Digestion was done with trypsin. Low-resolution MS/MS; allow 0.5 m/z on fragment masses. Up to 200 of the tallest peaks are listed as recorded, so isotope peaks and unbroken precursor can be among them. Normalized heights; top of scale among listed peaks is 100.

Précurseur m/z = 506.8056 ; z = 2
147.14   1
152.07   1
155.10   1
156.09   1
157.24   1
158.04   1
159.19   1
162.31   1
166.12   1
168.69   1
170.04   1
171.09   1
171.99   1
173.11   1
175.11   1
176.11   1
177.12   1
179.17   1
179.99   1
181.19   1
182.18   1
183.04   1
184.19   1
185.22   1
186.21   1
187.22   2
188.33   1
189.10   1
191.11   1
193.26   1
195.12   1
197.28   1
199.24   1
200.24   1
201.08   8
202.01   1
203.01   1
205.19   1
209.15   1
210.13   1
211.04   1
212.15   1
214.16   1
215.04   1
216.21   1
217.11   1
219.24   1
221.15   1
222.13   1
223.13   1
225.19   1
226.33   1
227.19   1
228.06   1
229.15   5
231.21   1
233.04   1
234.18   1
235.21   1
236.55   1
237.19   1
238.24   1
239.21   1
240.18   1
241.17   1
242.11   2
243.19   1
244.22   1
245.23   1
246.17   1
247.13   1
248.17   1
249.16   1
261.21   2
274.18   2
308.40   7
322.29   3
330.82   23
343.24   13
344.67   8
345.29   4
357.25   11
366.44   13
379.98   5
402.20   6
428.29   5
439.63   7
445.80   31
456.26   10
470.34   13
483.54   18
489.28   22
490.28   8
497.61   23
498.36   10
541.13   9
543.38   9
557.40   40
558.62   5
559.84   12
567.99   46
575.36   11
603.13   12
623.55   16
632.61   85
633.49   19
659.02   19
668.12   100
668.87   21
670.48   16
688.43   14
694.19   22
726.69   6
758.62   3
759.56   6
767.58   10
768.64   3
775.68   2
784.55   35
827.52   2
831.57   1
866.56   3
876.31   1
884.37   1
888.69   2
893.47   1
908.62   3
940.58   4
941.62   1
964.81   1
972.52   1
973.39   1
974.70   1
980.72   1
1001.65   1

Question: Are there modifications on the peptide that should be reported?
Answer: No reportable modification.

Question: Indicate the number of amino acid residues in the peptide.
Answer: A total of 9 residues.

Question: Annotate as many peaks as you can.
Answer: y3 +PLK 357.25, y4 +L 470.34, y5 +S 557.40, y6 +I 670.48, y7 +N 784.55, b2 +DL 229.15, b3 +N 343.24, b4 +I 456.26, b5 +S 543.38, b8 +LPL 866.56, y7-NH3 767.58, a2 201.08, a4 428.29, y7-NH3 13C 768.64

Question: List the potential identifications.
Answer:
- DLNISLPLK, 99%

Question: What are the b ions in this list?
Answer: b2, b3, b4, b5 and b8.